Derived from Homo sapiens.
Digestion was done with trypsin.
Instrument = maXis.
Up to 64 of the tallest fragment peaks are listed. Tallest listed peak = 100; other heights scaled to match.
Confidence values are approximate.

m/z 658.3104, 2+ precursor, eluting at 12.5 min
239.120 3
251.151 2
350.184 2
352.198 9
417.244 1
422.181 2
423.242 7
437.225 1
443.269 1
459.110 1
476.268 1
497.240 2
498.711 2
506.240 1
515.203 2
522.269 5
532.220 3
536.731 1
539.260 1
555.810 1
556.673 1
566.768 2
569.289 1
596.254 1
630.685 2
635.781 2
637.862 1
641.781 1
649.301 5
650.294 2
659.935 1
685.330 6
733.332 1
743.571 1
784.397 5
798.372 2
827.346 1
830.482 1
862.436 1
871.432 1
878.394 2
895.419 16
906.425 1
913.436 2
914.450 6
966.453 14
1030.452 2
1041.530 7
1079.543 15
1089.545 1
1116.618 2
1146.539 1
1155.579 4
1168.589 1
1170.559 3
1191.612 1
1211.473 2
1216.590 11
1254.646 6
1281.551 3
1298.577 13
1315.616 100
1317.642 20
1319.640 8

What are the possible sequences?
C(+57.02)NKEVYFAER
Assignment confidence: very high, 99%
Also possible: n/a

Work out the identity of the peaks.
522.269 = y4; 685.330 = y5; 784.397 = y6; 913.436 = y7; 1041.530 = y8; 1155.579 = y9; 532.220 = b4; 895.419 = y7-H2O; 569.289 = y9-H2O++; 649.301 = precursor-H2O++; 1315.616 = precursor